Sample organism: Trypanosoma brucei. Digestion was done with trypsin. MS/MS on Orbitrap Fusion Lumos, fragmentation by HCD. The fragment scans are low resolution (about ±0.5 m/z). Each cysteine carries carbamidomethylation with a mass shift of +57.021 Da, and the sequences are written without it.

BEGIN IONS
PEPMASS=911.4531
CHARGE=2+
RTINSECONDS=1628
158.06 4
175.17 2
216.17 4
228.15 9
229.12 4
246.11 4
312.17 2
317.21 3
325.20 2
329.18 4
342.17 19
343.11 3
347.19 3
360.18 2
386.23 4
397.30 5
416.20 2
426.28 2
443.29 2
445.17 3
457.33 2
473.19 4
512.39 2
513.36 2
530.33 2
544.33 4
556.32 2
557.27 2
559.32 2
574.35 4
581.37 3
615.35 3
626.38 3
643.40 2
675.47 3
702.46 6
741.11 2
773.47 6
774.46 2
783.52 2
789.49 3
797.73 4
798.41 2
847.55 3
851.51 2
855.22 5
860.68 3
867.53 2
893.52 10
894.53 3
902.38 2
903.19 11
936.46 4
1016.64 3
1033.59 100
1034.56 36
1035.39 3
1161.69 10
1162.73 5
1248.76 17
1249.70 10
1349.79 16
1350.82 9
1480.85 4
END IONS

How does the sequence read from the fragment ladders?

The precursor at m/z 911.4531 with charge 2+ has a neutral mass of 1820.892 Da.

y series, reading in from the C-terminus, initial value water plus a proton (19.018):
y1 175.17: +156.15 = R
y3 329.18: +154.01 = a gap (could be G + P, in either order)
y4 386.23: +57.05 = G
y5 457.33: +71.10 = A
y6 544.33: +87.00 = S
y7 615.35: +71.02 = A
y8 702.46: +87.11 = S
y9 773.47: +71.01 = A
y10 936.46: +162.99 = Y
y11 1033.59: +97.13 = P
y12 1161.69: +128.10 = K/Q
y13 1248.76: +87.07 = S
y14 1349.79: +101.03 = T
y15 1480.85: +131.06 = M
MH+ exceeds the last y ion by 341.05, corresponding to a gap, left open

Take a proton (1.007) as the start and read the b series from the N-terminus:
b2 228.15: +227.14 = a gap (could be A + R, or K/Q + V, or L/I + N, in either order)
b3 342.17: +114.02 = N
b4 473.19: +131.02 = M
b5 574.35: +101.16 = T
b7 789.49: +215.14 = a gap (could be K/Q + S, or N + T, in either order)

What the steps support is {227.14}NMTS(K/Q)PYASASAG{154.01}R; they leave the rest open.

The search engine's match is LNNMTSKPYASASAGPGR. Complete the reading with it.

- LN: calculated 227.127, observed 227.14
- PG: calculated 154.074, observed 154.01
Whole peptide: calculated 1820.884 Da, measured 1820.892.

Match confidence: very high, 99%
Annotated peaks: y1-NH3 = 158.06, y1 = 175.17, b2 = 228.15, y3-NH3 = 312.17, b3-NH3 = 325.20, y3 = 329.18, b3 = 342.17, y4 = 386.23, a4 = 445.17, y5 = 457.33, b4 = 473.19, y6 = 544.33, b5-H2O = 556.32, b5-NH3 = 557.27, b5 = 574.35, y12²⁺ = 581.37, y7 = 615.35, b6-H2O = 643.40, y14²⁺ = 675.47, y8 = 702.46, y15²⁺ = 741.11, y9 = 773.47, y9 iso1 = 774.46, b7 = 789.49, p-NH3²⁺ = 903.19, y10 = 936.46, y11 = 1033.59, y11 iso1 = 1034.56, y12 = 1161.69, y12 iso1 = 1162.73, y13 = 1248.76, y13 iso1 = 1249.70, y14 = 1349.79, y14 iso1 = 1350.82, y15 = 1480.85